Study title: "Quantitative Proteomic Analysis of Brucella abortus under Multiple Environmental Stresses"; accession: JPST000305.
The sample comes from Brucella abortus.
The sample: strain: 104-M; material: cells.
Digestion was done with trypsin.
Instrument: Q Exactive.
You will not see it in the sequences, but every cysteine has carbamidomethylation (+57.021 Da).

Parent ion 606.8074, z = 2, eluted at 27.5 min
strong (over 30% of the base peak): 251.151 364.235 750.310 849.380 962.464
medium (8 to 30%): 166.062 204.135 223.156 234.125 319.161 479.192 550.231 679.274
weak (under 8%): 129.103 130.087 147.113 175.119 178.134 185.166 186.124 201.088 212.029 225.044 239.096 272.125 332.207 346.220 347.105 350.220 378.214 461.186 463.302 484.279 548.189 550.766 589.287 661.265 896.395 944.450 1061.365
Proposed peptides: {"LHLVAEACDGK": "99%"}
Modifications: only the fixed ones; Molecular formula: C51H85N15O17S; Mass error: +2.8 ppm; Share of listed intensity explained: 82%; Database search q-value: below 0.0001; Taxon: Brucella abortus; Measured neutral mass: 1211.600 Da
Identified fragments: 129.103 = y1-H2O, 130.087 = y1-NH3, 147.113 = y1, 186.124 = y2-H2O, 201.088 = int. AE, 204.135 = y2, 223.156 = a2, 251.151 = b2, 272.125 = int. AEA, 319.161 = y3, 346.220 = b3-H2O, 347.105 = int. ACD, 350.220 = int. HLV, 364.235 = b3, 461.186 = y4-H2O, 463.302 = b4, 479.192 = y4, 550.231 = y5, 661.265 = y6-H2O, 679.274 = y6, 750.310 = y7, 849.380 = y8, 944.450 = y9-H2O, 962.464 = y9